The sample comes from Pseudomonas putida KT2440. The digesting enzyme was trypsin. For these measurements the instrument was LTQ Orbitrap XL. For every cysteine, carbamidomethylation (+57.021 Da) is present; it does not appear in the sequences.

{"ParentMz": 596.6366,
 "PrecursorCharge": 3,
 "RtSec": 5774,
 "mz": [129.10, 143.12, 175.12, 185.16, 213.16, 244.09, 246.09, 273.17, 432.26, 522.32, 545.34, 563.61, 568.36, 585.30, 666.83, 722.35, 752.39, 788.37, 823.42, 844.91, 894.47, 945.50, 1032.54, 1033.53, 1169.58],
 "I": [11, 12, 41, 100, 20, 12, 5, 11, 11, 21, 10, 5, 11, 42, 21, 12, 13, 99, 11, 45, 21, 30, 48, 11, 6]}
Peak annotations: 175.12: y1 +R | 432.26: y3 +KE | 545.34: y4 +I | 273.17: y4++ | 945.50: y8 | 1032.54: y9 +S | 1169.58: y10 +H | 585.30: y10++ | 666.83: y11++ +Y | 788.37: y13++ +DQ | 844.91: y14++ +L | 563.61: y14+++ | 213.16: b2 +VL | 722.35: y12-NH3++ | 185.16: a2 | 244.09: int. DQ
Peptide call: VLDQYHSGLDDIKER, 0.99
Mass error: +1.7 ppm
Bonds covered: 9 of 14
Species: Pseudomonas putida
Measured neutral mass: 1786.888 Da
Order not fixed by the main ion series: D3-Q4, G8-D11, K13-E14